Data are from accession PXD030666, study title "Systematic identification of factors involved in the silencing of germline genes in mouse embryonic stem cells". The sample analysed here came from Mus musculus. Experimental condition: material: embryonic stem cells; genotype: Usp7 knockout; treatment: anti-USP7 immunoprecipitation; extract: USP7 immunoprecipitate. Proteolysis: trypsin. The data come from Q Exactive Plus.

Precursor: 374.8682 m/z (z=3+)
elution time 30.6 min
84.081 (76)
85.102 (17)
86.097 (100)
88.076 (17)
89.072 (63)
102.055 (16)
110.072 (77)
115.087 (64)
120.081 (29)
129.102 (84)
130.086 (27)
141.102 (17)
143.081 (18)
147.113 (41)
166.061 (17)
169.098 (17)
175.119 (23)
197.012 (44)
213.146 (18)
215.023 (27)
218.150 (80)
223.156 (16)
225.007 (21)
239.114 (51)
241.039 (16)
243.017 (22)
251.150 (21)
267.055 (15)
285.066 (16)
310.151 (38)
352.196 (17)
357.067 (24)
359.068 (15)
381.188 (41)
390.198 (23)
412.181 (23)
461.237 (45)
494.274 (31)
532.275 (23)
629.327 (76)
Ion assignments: imm(K-NH3) (84.081), imm(L/I) (86.097), imm(H) (110.072), a2 (115.087), y1-H2O (129.102), y1-NH3 (130.086), PA-CO internal (141.102), b2 (143.081), y1 (147.113), PA internal (169.098), y2 (218.150), HI-CO internal (223.156), TH internal (239.114), HI internal (251.150), ATH internal (310.151), THI internal (352.196), b4 (381.188), y4 (390.198), PAAGD internal (412.181), y5 (461.237), b5 (494.274), y6 (532.275), y7 (629.327)
Interpretation: AATHIPAAGDAK - very strong, 99%
Modifications: none; Chemical formula: C48H79N15O16; Precursor mass error: -0.1 ppm; Share of listed intensity explained: 72%; Bond coverage: 8 of 11; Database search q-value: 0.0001; Protein: Band 4.1-like protein 5 (Epb41l5, Q8BGS1); Residues: 29-40; Taxon: Mus musculus